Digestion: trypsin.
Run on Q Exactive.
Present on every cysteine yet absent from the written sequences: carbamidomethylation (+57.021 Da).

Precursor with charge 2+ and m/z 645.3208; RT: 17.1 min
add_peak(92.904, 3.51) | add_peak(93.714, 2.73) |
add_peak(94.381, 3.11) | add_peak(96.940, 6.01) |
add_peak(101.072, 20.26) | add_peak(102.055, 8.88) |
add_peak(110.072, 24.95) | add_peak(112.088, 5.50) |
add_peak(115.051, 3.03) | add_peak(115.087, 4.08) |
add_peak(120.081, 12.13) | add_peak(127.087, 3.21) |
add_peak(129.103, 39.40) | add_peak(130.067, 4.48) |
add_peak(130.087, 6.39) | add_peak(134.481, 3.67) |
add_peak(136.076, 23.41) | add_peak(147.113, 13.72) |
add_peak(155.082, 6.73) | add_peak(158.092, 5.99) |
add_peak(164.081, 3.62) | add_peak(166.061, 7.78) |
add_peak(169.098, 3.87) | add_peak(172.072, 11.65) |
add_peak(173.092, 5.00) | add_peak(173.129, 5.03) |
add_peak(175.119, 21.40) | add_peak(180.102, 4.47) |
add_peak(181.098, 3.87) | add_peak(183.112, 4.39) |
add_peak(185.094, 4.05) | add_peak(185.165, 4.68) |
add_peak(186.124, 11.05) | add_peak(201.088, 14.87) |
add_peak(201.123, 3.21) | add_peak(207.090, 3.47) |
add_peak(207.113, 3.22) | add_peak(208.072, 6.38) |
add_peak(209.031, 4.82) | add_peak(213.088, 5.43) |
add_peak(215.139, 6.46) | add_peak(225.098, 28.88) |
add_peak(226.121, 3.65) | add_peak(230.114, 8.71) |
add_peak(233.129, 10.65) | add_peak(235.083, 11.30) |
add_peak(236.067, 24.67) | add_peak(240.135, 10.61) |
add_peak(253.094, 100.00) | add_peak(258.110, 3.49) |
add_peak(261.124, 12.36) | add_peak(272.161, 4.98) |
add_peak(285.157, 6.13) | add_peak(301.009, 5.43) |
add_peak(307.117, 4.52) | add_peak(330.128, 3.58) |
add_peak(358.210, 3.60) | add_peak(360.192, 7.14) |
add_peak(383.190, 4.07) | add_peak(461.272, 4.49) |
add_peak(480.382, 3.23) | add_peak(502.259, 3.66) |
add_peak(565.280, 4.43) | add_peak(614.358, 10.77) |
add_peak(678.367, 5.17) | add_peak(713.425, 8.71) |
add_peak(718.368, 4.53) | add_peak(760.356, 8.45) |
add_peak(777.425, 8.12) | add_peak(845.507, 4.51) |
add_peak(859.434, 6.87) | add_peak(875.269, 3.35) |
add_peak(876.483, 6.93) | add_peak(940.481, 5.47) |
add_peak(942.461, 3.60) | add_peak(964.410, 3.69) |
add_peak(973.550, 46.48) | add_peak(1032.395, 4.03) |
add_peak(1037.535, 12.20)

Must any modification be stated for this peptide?
Yes, this peptide has oxidation on M9.

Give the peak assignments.
y1+ (175.12), y5+ (565.28), y6+ (678.37), y7+ (777.43), y8+ (940.48), y9+ (1037.54), b2+ (253.09), y1-NH3+ (158.09), y9-CH4SO+ (973.55), b2-H2O+ (235.08), a2+ (225.10), int PYV (360.19), imm(H) (110.07), imm(R-NH3) (112.09), imm(Y) (136.08)

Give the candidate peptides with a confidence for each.
  DHPYVLSVM[Oxidation]GR (confidence 99%)

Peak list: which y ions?
y1, y5, y6, y7, y8 and y9.

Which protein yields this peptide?
Mannosylglycerate hydrolase MGH1-like glycoside hydrolase domain-containing protein (NITMOv2_0996, A0A0K2G902), residues 742 to 752.

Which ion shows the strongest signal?
The peak at m/z 253.094 is the ion b2+, which here means the first 2 residues (DH), charge 1+.